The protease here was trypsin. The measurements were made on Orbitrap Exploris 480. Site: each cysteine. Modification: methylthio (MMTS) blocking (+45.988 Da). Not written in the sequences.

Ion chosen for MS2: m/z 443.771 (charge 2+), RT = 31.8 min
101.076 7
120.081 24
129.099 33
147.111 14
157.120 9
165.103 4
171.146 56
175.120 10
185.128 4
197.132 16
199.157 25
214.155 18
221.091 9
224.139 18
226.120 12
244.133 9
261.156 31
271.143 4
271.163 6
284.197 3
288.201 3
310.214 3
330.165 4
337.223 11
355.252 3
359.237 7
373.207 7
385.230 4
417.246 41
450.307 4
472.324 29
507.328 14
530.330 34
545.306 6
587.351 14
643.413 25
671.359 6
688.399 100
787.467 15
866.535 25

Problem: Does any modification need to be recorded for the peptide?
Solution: No modifications to list.

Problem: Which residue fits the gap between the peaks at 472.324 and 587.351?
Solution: That is a gap of 115.027, so it matches aspartate (D) (residue mass 115.027).

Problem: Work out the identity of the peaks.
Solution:
y1 +R: 175.12
y2 +I: 288.20
y3 +A: 359.24
y4 +L: 472.32
y5 +D: 587.35
y6 +T: 688.40
y7 +V: 787.47
y7-H2O 2+: 385.23
TDL internal: 330.17

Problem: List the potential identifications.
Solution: VVTDLAIR, probability 0.99

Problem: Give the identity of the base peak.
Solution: The ion observed at m/z 688.399 is y6. It represents the last 6 residues (TDLAIR), charge 1+.

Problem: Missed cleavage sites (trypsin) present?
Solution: Missed sites: 0.

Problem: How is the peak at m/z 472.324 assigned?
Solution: The ion y4 accounts for m/z 472.324: the last 4 residues (LAIR), charge 1+.